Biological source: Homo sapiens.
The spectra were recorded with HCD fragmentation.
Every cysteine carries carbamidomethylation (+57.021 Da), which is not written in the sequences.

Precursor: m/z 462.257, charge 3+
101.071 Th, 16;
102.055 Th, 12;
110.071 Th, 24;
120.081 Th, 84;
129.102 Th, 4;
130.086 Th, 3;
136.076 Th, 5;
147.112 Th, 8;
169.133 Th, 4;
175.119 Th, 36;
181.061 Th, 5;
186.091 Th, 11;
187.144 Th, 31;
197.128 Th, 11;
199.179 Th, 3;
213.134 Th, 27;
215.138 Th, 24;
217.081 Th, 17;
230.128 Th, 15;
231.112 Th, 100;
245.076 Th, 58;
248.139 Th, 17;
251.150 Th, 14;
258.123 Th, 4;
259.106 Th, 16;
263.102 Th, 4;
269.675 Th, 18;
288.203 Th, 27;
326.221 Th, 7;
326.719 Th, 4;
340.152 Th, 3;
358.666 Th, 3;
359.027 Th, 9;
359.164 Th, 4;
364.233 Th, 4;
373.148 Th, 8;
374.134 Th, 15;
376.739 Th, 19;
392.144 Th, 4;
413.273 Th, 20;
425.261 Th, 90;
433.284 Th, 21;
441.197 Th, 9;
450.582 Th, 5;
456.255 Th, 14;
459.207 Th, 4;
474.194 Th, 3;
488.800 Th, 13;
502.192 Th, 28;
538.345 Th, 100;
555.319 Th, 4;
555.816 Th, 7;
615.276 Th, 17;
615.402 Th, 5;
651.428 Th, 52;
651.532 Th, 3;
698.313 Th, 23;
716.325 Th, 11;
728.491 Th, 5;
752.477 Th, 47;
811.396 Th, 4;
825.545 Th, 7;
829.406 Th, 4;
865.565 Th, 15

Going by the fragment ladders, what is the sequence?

With m/z 462.257 and charge 3+, the precursor has a neutral mass of 1383.749 Da.

y ladder, read from the C-terminal end, beginning with water plus a proton (19.018):
y1 175.119: +156.101 = R
y2 288.203: +113.084 = L/I
y3 425.261: +137.058 = H
y4 538.345: +113.084 = L/I
y5 651.428: +113.083 = L/I
y6 752.477: +101.049 = T
y7 865.565: +113.088 = L/I
The last y ion falls 519.19 short of MH+, which corresponds to an unresolved gap

From these steps alone: [gap 519.19]LTLLHLR. Read L as L or I.

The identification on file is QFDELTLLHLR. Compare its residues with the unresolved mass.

519.19 = QFDE (calculated 519.197)
The peptide's calculated mass is 1383.751 Da.

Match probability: 0.99
Fragment matches:
101.07: a1
102.06: E immonium
110.07: H immonium
120.08: F immonium
175.12: y1
187.14: internal-LT-CO
197.13: internal-LT-H2O
213.13: y3(2+)
215.14: internal-LT
217.08: internal-DE-CO
245.08: internal-DE
248.14: a2
251.15: internal-LH
258.12: b2-H2O
259.11: b2-NH3
263.10: internal-FD
269.68: y4(2+)
288.20: y2
326.22: y5(2+)
364.23: internal-LLH
373.15: b3-H2O
374.13: b3-NH3
376.74: y6(2+)
392.14: internal-FDE
425.26: y3
433.28: y7(2+)
456.26: precursor-H2O(3+)
459.21: internal-DELT
488.80: y8-H2O(2+)
502.19: b4-H2O
538.35: y4
555.32: y9(2+)
615.28: b5-H2O
651.43: y5
716.33: b6-H2O
752.48: y6
829.41: b7-H2O
865.57: y7